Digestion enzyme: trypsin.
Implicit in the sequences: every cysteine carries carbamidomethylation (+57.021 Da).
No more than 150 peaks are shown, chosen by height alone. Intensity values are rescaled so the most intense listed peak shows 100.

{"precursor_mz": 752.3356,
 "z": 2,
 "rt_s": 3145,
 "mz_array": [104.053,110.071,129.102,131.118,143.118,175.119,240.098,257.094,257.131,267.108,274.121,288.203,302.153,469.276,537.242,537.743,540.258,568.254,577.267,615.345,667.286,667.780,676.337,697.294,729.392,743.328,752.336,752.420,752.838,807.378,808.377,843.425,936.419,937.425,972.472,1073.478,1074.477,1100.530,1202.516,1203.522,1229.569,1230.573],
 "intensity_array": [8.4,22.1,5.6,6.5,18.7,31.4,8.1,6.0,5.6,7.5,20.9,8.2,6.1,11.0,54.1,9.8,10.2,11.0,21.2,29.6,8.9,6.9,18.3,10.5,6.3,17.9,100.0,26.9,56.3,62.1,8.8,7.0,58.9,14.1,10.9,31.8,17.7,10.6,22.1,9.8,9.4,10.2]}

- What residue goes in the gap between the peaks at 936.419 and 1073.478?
  The gap amounts to 137.059; the matching residue is histidine (H) at residue mass 137.059.

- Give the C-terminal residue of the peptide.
  It is arginine (R).

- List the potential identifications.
  1) GIMEHEMVNSSNR 99%

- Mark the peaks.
  - 104.053: immonium M
- 110.071: immonium H
- 143.118: a2
- 175.119: y1
- 267.108: int(EH)
- 302.153: b3
- 537.242: y9^2+
- 537.743: y9^2+ 13C
- 540.258: a5
- 568.254: b5
- 577.267: y5
- 667.286: y11^2+
- 676.337: y6
- 697.294: b6
- 743.328: parent-H2O^2+
- 752.336: parent^2+
- 752.838: parent^2+ 13C
- 807.378: y7
- 808.377: y7 13C
- 936.419: y8
- 937.425: y8 13C
- 1073.478: y9
- 1074.477: y9 13C
- 1202.516: y10
- 1203.522: y10 13C

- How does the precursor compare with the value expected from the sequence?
  The error is -2.6 ppm, given a calculated m/z of 752.3376.

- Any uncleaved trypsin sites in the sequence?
  Zero.

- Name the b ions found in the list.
  b3, b5 and b6.

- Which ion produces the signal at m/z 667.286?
  The peak at m/z 667.286 belongs to y11^2+, i.e. the last 11 residues (MEHEMVNSSNR), charge 2+.